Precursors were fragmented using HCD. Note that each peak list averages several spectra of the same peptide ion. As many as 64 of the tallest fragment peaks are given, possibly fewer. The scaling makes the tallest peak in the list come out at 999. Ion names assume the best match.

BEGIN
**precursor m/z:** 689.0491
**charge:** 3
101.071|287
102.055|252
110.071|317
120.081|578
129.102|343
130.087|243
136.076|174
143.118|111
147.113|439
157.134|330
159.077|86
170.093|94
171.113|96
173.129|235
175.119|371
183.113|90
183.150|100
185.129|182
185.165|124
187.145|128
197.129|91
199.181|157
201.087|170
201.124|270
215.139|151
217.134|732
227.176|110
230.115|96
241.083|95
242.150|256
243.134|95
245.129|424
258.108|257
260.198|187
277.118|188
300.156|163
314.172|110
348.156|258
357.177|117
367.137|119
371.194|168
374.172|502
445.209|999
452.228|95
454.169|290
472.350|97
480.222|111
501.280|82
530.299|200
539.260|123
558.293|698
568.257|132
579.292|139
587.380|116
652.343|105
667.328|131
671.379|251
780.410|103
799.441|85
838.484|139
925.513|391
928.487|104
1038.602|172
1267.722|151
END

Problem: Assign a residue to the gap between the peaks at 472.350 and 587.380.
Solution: Delta = 115.030; match: aspartate (D) (residue mass 115.027).

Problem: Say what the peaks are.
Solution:
* 147.11 = y1 +K
* 260.20 = y2 +L
* 472.35 = y4 +LV
* 587.38 = y5 +D
* 838.48 = y8 +GGH
* 925.51 = y9 +S
* 1038.60 = y10 +I
* 245.13 = b2 +PF
* 374.17 = b3 +E
* 445.21 = b4 +A
* 558.29 = b5 +I
* 671.38 = b6 +I
* 799.44 = b7 +Q
* 928.49 = b8 +E
* 129.10 = y1-18
* 130.09 = y1-17
* 217.13 = a2
* 530.30 = a5
* 157.13 = int AI-28
* 173.13 = int IS-28
* 183.11 = int IS-18
* 185.13 = int AI
* 199.18 = int II-28
* 201.09 = int EA
* 201.12 = int IS
* 227.18 = int II
* 230.12 = int QE-28
* 242.15 = int IQ
* 258.11 = int QE
* 277.12 = int FE
* 314.17 = int EAI
* 348.16 = int FEA
* 357.18 = int QEV
* 367.14 = int GGHD
* 371.19 = int IQE
* 101.07 = imm. Q
* 102.06 = imm. E
* 110.07 = imm. H
* 120.08 = imm. F

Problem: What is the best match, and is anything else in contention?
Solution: PFEAIIQEVISGGHDLVLK
Confidence in the match: 0.99

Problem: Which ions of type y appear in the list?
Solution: y1, y2, y4, y5, y8, y9 and y10.

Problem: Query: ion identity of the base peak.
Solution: The signal at m/z 445.209 corresponds to b4, namely the first 4 residues (PFEA), charge 1+.